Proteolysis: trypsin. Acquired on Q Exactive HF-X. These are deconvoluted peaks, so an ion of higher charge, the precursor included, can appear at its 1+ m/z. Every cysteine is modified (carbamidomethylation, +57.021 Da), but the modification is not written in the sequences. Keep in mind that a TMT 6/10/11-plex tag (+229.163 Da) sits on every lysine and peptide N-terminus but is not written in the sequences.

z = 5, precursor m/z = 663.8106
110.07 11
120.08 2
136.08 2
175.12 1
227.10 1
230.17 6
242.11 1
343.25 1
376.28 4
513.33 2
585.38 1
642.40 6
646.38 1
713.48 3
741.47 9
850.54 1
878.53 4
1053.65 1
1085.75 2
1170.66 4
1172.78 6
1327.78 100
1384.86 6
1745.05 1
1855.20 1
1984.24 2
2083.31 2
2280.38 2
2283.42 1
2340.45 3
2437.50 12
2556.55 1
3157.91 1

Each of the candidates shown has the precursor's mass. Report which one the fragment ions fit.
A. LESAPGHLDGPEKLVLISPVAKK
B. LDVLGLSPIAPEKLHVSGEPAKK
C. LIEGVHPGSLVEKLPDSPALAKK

LIEGVHPGSLVEKLPDSPALAKK, option C. How many b and y ions does each candidate match? 2 for A, 2 for B and 15 for C.

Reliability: 0.99
Fragment matches:
| m/z | ion |
|---|---|
| 110.07 | immonium H |
| 230.17 | tag ion |
| 242.11 | internal-PGS |
| 343.25 | b(1) |
| 376.28 | y(1) |
| 585.38 | b(3) |
| 642.40 | b(4) |
| 713.48 | a(5) |
| 741.47 | b(5) |
| 850.54 | a(6) |
| 878.53 | b(6) |
| 1085.75 | y(6) |
| 1172.78 | y(7) |
| 1384.86 | y(9) |
| 1855.20 | y(11) |
| 1984.24 | y(12) |
| 2083.31 | y(13) |
| 2283.42 | y(15) |
| 2340.45 | y(16) |
| 2437.50 | y(17) |
| 2556.55 | y(18)-H2O |